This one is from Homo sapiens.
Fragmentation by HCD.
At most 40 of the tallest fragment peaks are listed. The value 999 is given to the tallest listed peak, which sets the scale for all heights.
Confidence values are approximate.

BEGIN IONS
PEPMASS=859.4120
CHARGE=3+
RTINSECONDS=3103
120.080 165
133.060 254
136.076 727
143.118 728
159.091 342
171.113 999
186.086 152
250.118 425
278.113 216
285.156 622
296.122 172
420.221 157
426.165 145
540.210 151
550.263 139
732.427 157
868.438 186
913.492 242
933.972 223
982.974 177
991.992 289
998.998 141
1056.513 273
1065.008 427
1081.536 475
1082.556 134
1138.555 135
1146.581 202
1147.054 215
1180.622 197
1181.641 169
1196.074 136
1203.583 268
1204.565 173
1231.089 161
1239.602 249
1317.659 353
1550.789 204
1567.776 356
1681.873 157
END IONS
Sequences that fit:
  VANYFDWISYHVGRPFISQYN (secure, 99%)
Modified residues: none; Molecular formula: C123H166N30O32; Monoisotopic mass: 2575.2284 Da; Error: -5.5 ppm; Share of listed intensity explained: 68%; Backbone bonds with an ion: 10 of 20; Protein match: Complement factor I (CFI, P05156); Residues: 562-582; Taxon: Homo sapiens; Order not fixed by the main ion series: V1-A2, F5-D6, W7-I8, S9-Y10, G13-Q19
Assigned peaks:
133.06 y(1)
296.12 y(2)
1081.54 y(9)
1180.62 y(10)
1317.66 y(11)
1567.78 y(13)
933.97 y(15)^2+
1065.01 y(17)^2+
1203.58 y(19)^2+
171.11 b(2)
285.16 b(3)
278.11 y(2)-H2O
982.97 y(16)-NH3^2+
1056.51 y(17)-NH3^2+
143.12 a(2)
186.09 internal AN
426.17 internal YFD
540.21 internal NYFD
550.26 internal WISY
120.08 imm(F)
136.08 imm(Y)
159.09 imm(W)